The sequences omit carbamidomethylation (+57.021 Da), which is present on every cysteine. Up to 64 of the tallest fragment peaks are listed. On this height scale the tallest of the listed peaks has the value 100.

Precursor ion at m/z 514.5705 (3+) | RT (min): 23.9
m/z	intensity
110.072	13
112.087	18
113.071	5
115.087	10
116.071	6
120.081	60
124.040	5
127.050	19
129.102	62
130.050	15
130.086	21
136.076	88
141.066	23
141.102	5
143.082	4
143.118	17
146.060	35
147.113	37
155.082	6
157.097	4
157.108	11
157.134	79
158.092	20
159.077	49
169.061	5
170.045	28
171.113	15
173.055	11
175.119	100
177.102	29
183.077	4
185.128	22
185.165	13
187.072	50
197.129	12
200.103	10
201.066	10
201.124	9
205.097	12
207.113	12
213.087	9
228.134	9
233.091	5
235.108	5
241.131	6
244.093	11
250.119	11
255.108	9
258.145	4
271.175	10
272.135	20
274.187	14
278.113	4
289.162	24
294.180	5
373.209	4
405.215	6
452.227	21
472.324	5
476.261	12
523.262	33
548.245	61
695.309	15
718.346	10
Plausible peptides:
* REFDLGEGDAYNR, probability 50%
* REFDIGEGDAYNR, probability 50%
Neutral mass: 1540.690 Da
Fragment matches for the first candidate: imm(R-NH3) at 112.087, imm(F) at 120.081, imm(Y) at 136.076, y(1)-H2O at 157.108, y(1)-NH3 at 158.092, y(1) at 175.119, GEG internal at 244.093, y(2)-NH3 at 272.135, y(2) at 289.162, y(3) at 452.227, y(4) at 523.262, b(4) at 548.245, y(6) at 695.309, b(6) at 718.346

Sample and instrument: The sample: organism: bioreactor microbial community (Methylocystis, Pseudoxanthomonas, Meiothermus); treatment: methane with selenate as electron acceptor. The proteins had been digested by trypsin. Tandem mass spectra were obtained on Q Exactive Plus by means of HCD fragmentation.